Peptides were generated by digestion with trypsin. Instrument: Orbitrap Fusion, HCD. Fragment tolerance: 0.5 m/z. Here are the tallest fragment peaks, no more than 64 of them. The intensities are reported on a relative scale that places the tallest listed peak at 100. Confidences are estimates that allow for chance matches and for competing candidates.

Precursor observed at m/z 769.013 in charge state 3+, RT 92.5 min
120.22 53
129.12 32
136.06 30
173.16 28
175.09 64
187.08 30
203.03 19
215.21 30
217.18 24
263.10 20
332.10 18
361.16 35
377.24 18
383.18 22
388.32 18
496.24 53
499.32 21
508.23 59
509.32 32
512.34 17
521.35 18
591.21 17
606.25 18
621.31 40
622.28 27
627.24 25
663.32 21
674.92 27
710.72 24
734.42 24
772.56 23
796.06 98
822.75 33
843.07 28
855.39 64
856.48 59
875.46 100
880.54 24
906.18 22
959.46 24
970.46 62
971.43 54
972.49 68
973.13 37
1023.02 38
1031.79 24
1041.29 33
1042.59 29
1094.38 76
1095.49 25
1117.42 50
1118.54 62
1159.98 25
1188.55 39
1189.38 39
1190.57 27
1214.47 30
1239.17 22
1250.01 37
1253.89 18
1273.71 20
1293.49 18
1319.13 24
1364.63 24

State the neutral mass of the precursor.
By the relation M = (m/z − 1.00728) × 3, M is 2304.017 Da.

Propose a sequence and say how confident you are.
SASHLMSEDTEFDSFLFWR
Certainty: 0.99

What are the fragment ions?
- Imm-F, 120.22
- y(1), 175.09
- y(2), 361.16
- b(4), 383.18
- b(5), 496.24
- y(3), 508.23
- b(10)-H2O++, 521.35
- y(4), 621.31
- b(6), 627.24
- b(15)++, 843.07
- y(6), 855.39
- y(7), 970.46
- b(17)++, 973.13
- y(8), 1117.42
- b(11), 1188.55